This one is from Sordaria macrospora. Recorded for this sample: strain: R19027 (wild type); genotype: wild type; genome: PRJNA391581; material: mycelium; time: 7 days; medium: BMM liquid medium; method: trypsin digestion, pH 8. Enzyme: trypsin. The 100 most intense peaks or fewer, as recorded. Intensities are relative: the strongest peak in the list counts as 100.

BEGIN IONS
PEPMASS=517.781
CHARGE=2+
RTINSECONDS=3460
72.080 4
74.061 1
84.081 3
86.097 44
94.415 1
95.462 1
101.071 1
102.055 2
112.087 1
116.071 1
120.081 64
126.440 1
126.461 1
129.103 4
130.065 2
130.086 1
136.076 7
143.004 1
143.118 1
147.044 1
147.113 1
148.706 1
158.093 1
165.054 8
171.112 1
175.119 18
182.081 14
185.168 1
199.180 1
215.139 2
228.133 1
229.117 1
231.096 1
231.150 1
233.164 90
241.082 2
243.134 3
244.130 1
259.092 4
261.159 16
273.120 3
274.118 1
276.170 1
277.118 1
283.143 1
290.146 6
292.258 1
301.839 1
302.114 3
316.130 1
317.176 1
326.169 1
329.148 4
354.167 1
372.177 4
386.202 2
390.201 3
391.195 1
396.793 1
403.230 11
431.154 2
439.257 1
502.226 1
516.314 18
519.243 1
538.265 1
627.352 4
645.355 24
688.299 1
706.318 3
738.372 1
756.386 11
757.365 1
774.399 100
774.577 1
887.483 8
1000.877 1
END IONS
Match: FIEELIDR (near certain, 99%)
Modifications: none | Chemical formula: C47H75N11O15 | Theoretical neutral mass: 1033.5444 Da | Explained intensity: 82% | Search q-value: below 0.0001 | Source protein: Citrate synthase (SMACR_02401, A0A8S8ZFM5) | Neutral mass: 1033.547 Da | Stretches of unproven order: E4-L5
Peak assignments: 774.40: y6 | 233.16: a2 | 120.08: imm(F) | 86.10: imm(L/I) | 645.36: y5 | 175.12: y1 | 261.16: b2 | 756.39: y6-H2O | 403.23: y3 | 887.48: y7 | 290.15: y2 | 372.18: internal IEE | 627.35: y5-H2O | 259.09: internal EE | 243.13: internal IE | 273.12: y2-NH3 | 390.20: b3 | 215.14: internal IE-CO | 102.06: imm(E) | 386.20: y3-NH3 | 241.08: internal EE-H2O | 354.17: internal IEE-H2O | 757.37: y6-NH3 | 229.12: internal ID | 158.09: y1-NH3 | 112.09: imm(R-NH3) | 231.10: internal EE-CO